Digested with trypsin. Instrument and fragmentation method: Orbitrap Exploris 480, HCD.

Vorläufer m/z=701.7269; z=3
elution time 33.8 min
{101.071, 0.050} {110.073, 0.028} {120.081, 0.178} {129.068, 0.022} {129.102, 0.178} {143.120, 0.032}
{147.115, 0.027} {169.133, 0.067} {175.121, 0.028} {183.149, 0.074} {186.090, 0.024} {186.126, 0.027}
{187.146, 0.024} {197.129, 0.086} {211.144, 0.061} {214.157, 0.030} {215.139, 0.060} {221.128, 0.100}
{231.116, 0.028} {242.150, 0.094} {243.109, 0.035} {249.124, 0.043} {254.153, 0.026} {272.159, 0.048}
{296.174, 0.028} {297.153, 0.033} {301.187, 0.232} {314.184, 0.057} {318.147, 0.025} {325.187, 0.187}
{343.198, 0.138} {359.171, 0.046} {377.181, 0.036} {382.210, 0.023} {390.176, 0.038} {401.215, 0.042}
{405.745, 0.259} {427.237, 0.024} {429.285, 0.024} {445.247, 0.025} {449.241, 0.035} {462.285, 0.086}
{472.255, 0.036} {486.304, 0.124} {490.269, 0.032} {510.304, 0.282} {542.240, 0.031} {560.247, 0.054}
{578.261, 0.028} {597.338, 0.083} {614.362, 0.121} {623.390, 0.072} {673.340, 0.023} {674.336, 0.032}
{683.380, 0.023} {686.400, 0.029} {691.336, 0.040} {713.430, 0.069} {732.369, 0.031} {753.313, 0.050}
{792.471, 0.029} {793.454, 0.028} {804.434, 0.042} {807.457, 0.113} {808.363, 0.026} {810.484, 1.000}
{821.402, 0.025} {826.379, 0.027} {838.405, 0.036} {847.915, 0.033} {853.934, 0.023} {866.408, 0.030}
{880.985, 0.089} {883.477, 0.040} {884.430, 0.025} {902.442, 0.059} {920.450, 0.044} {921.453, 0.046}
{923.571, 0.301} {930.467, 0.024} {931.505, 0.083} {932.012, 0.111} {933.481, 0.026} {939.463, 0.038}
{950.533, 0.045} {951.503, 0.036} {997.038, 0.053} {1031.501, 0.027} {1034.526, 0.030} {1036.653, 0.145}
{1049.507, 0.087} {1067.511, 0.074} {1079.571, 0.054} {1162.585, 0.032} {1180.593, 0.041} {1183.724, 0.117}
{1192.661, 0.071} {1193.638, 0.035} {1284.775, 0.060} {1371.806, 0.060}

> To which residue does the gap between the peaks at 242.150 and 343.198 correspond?
The step is 101.048; threonine (T) has residue mass 101.048 and matches it.

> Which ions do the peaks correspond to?
  147.115 y1 +K
  301.187 y3 +PG
  429.285 y4 +K
  486.304 y5 +G
  614.362 y6 +Q
  713.430 y7 +V
  810.484 y8 +P
  405.745 y8^2+
  923.571 y9 +L
  462.285 y9^2+
  1036.653 y10 +I
  1183.724 y11 +F
  1284.775 y12 +T
  1371.806 y13 +S
  686.400 y13^2+
  807.457 y16^2+ +GGQ
  880.985 y17^2+ +F
  931.505 y18^2+ +T
  129.068 b2 +AG
  242.150 b3 +I
  343.198 b4 +T
  490.269 b5 +F
  732.369 b8 +GGQ
  920.450 b10 +ST
  1067.511 b11 +F
  1180.593 b12 +I
  950.533 b19^2+
  129.102 y1-18
  186.126 y2-18
  597.338 y6-17
  793.454 y8-17
  325.187 b4-18
  472.255 b5-18
  902.442 b10-18
  1049.507 b11-18
  1162.585 b12-18
  101.071 a2
  214.157 a3
  169.133 internal-PV-28
  183.149 internal-LP-28
  186.090 internal-GQ
  187.146 internal-IT-28
  197.129 internal-PV
  211.144 internal-LP
  215.139 internal-IT
  221.128 internal-TF-28
  243.109 internal-GGQ
  249.124 internal-TF
  272.159 internal-GIT
  314.184 internal-QGK
  382.210 internal-PVQG
  390.176 internal-FGGQ
  449.241 internal-STFI
  510.304 internal-PVQGK
  120.081 immonium F
  921.453 b10 13C
  932.012 y18^2+ 13C

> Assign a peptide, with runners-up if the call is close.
{"AGITFGGQSTFILPVQGKPGK": "confident"}

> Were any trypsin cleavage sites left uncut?
No site was missed.

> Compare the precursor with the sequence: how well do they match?
Referenced to the computed m/z of 701.7248, the error is +3.1 ppm.